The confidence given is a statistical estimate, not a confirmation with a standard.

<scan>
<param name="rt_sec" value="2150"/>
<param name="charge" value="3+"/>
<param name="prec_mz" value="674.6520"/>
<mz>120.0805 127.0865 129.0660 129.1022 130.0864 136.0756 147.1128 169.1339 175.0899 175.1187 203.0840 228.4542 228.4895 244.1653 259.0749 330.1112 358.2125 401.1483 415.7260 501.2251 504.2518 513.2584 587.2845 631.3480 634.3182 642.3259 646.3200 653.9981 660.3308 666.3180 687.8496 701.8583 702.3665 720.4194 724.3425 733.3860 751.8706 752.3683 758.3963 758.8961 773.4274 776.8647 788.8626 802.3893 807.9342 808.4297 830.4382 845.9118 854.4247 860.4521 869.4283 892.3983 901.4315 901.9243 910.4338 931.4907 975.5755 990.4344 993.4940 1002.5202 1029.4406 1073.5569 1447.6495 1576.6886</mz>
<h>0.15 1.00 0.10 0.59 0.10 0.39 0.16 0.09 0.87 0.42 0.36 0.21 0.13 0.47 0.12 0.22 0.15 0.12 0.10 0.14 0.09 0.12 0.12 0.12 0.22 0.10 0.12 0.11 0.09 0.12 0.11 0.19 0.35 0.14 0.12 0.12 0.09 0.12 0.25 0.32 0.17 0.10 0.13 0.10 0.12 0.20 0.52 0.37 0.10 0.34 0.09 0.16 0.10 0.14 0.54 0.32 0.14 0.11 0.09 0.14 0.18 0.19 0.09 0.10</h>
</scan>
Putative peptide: AMESTESRHYPVFENPK
ID confidence: confident, 99%
Error: +1.4 ppm; Bond coverage: 11 of 16; Protein match: Double-stranded RNA-specific adenosine deaminase (ADAR, P55265); Location: 980-996; Neutral mass: 2020.934 Da; Stretches of unproven order: A1-M2, E6-H9, F13-E14
Peaks accounted for:
175.0899,a2+
129.1022,y1-H2O+
910.4338,y15++
830.4382,y7+
244.1653,y2+
136.0756,Imm-Y
845.9118,y14++
203.0840,b2+
634.3182,y5+
1029.4406,b9+
147.1128,y1+
120.0805,Imm-F
358.2125,y3+
901.9243,y15-NH3++
752.3683,y12++ M+1
587.2845,PVFEN internal
401.1483,b4-H2O+
733.3860,y6+
901.4315,y15-H2O++
802.3893,y13++
130.0864,y1-NH3+
415.7260,y7++
993.4940,y8+
751.8706,y12++

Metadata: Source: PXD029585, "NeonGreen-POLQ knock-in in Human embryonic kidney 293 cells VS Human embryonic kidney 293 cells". The biological material was derived from Homo sapiens. Conditions of this sample: strain: HEK-293T; material: nuclear extract; extract: mNeonGreen-Trap immunoprecipitation. Digestion enzyme: trypsin. Instrument: Orbitrap Exploris 480; fragmentation: HCD.